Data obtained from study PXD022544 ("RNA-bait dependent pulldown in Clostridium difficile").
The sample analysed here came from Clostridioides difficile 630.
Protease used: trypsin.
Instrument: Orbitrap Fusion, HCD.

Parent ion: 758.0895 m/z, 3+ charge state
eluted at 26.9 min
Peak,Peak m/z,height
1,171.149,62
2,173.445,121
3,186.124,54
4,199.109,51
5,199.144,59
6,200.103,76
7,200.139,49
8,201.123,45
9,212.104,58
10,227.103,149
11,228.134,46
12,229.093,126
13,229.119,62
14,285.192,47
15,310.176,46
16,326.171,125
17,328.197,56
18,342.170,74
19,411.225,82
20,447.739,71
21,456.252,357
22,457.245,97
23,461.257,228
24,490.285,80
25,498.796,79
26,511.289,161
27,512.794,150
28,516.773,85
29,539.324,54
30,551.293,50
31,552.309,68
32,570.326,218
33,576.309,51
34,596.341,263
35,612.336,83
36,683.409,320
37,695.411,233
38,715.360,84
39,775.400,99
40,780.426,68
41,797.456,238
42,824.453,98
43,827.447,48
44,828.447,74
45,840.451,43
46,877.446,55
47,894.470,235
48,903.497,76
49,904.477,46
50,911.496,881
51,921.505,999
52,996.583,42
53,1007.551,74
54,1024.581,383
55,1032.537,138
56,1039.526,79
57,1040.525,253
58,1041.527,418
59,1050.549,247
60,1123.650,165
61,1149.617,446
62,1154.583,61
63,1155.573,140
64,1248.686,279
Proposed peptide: KAQELINNIVVEPEVGKTYK (almost certain)
PTMs: none | Elemental formula: C102H170N26O32 | Theoretical neutral mass: 2271.2474 Da | Share of listed intensity explained: 81% | Cleavages seen: 17 of 19 | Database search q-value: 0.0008 | From protein: Polyribonucleotide nucleotidyltransferase (pnp, Q18BI4) | Taxon: Clostridioides difficile | Residues the ladder does not order: K1-A2, Y19-K20
Explained peaks:
921.505: y8
911.496: b8
1149.617: y10
1024.581: b9
456.252: b8²⁺
683.409: b6
1248.686: y11
596.341: y5
1050.549: y9
797.456: b7
894.470: b8-NH3
695.411: y6
461.257: y8²⁺
570.326: b5
1123.650: b10
511.289: int. PEVGK
512.794: b9²⁺
227.103: int. EP
1032.537: y9-H2O
229.093: int. NN
326.171: int. VEP
824.453: y7
457.245: b4
516.773: y9-H2O²⁺
612.336: int. PEVGKT
411.225: y3
200.103: int. AQ
903.497: y8-H2O
1007.551: b9-NH3
447.739: b8-NH3²⁺
780.426: b7-NH3
552.309: b5-H2O
229.119: int. VE
171.149: int. VV-CO
199.144: int. VV
328.197: b3
539.324: y4
186.124: int. GK
199.109: int. EP-CO
200.139: b2
285.192: int. VGK
228.134: int. IN
310.176: y2
904.477: y8-NH3
201.123: int. VE-CO
996.583: a9